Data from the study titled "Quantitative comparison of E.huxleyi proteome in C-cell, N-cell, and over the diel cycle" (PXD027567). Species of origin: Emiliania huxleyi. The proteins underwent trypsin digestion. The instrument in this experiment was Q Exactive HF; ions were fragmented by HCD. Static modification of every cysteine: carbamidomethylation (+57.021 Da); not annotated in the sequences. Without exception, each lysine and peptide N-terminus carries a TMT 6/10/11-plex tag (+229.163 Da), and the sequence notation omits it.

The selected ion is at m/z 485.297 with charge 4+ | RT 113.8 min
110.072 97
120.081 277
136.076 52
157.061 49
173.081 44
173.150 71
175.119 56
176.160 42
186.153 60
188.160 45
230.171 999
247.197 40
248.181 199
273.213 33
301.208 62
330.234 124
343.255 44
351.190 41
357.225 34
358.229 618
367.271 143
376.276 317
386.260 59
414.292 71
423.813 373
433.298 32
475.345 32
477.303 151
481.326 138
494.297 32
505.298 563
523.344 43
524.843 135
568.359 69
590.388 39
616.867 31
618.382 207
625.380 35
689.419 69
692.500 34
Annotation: 376.276 is y1 | 367.271 is y2(2+) | 423.813 is y3(2+) | 481.326 is y4(2+) | 524.843 is y5(2+) | 568.359 is y6(2+) | 625.380 is y7(2+) | 358.229 is b1 | 505.298 is b2 | 618.382 is b3 | 689.419 is b4 | 616.867 is y7-NH3(2+) | 330.234 is a1 | 477.303 is a2 | 590.388 is a3 | 120.081 is F immonium | 230.171 is whole tag
Proposed peptide: QFLANSSDLKK
P(correct): 99%
Modified residues: only the fixed ones
Formula: C79[13C]12H151N18[15N]3O24
Backbone bonds with an ion: 10 of 10
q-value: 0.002
Source protein: ATP synthase subunit delta, chloroplastic (atpD, Q4G398)
Location: 36-46
Precursor neutral mass: 1937.159 Da
Cleavage: one end was not made by the enzyme
Order not fixed by the main ion series: none